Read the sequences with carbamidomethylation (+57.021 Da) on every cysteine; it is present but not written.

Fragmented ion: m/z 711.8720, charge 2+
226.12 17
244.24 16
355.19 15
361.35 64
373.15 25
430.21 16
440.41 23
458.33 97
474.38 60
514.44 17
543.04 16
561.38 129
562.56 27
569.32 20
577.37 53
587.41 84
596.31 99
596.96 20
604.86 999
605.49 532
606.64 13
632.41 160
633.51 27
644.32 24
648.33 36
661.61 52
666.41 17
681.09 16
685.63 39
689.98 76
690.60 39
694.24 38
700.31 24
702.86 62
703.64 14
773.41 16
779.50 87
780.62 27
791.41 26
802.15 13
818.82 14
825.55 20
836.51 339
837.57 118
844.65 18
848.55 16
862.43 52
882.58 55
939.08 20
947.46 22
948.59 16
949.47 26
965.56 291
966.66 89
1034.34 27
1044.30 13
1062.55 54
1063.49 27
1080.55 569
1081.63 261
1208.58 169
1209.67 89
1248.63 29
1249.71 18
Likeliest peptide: TIKDEGFASLWR (confidence 0.99)
Modifications: none; Molecular formula: C65H99N17O19; Theoretical neutral mass: 1421.7303 Da; Share of listed intensity explained: 74%; Backbone bonds with an ion: 11 of 11; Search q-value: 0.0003; Protein match: ADP,ATP carrier protein, mitochondrial (Os02g0718900, P31691); Location: 136-147; Taxon: Oryza sativa; Stretches of unproven order: none
Fragment assignments: 361.35 = y2, 440.41 = b4-H2O, 458.33 = b4, 474.38 = y3, 561.38 = y4, 562.56 = y4+i, 569.32 = b5-H2O, 587.41 = b5, 604.86 = y10^2, 632.41 = y5, 633.51 = y5+i, 644.32 = b6, 661.61 = y11^2, 702.86 = precursor-H2O^2, 773.41 = b7-H2O, 779.50 = y6, 780.62 = y6+i, 791.41 = b7, 836.51 = y7, 837.57 = y7+i, 862.43 = b8, 947.46 = y8-H2O, 949.47 = b9, 965.56 = y8, 966.66 = y8+i, 1080.55 = y9, 1081.63 = y9+i, 1208.58 = y10, 1209.67 = y10+i, 1248.63 = b11, 1249.71 = b11+i

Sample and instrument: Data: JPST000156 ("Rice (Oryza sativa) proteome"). Sample source (organism): Oryza sativa. Tryptic digests of cultured rice cell proteins, optionally fractionated by SCX or IEF; nanoLC-MS/MS on an LTQ Orbitrap hybrid ion trap-orbitrap. Sample details: material: undifferentiated cultured cells; extract: tryptic digest. The proteins underwent trypsin digestion. Mass spectrometer: LTQ Orbitrap. Fragment masses are of low resolution, good to about 0.5 m/z.